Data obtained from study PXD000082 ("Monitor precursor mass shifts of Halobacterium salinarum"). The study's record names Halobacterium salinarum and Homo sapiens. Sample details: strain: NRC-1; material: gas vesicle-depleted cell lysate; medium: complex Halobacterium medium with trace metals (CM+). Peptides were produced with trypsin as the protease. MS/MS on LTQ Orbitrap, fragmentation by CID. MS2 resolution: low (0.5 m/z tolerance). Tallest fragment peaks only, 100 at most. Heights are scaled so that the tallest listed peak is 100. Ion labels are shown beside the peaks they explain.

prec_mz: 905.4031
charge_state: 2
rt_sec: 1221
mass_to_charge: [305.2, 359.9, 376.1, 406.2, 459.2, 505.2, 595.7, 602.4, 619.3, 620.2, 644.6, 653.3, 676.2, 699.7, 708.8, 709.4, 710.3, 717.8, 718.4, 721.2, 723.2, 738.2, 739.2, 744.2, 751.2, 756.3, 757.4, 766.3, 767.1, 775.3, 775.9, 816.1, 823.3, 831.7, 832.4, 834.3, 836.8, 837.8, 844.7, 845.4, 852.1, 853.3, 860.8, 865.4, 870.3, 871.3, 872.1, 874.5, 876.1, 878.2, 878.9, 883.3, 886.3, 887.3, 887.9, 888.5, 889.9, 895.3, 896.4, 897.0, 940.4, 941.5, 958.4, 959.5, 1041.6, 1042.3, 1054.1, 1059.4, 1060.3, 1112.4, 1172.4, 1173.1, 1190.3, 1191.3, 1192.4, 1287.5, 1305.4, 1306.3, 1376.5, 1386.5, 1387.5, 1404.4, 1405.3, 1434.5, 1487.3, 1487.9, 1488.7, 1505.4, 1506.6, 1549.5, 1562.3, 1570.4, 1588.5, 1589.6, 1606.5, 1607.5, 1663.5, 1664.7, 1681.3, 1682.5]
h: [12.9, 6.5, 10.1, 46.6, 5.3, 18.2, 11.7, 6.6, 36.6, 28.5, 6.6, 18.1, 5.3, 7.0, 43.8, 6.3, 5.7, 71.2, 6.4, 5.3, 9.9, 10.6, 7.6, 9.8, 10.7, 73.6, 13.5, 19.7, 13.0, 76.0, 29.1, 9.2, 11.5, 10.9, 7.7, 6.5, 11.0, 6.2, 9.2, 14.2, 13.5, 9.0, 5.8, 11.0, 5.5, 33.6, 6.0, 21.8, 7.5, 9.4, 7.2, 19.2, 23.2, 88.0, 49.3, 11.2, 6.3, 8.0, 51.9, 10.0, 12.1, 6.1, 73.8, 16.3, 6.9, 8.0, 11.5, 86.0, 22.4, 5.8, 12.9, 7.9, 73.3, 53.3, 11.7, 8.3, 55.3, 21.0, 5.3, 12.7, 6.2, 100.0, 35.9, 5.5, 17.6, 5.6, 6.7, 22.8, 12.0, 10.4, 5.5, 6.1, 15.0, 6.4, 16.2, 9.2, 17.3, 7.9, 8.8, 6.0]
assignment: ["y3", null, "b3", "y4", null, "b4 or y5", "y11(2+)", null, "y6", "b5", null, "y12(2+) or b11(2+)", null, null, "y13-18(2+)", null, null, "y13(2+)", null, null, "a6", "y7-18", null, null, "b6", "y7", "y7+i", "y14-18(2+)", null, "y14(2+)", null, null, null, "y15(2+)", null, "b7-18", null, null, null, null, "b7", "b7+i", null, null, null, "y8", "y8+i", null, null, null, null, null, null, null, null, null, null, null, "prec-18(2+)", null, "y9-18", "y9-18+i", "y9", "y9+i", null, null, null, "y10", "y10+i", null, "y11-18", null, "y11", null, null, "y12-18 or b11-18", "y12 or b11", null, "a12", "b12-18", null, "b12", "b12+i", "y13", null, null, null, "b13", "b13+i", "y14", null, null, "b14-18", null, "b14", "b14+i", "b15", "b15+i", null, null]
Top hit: FLDEDMTSDHNVTTGK (very high)
Mods: none | Theoretical neutral mass: 1808.7887 Da | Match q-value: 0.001 | Source protein: CTP synthase (pyrG, Q9HP32) | Residues: 89-104 | Taxon: Halobacterium salinarum | Precursor neutral mass: 1808.792 Da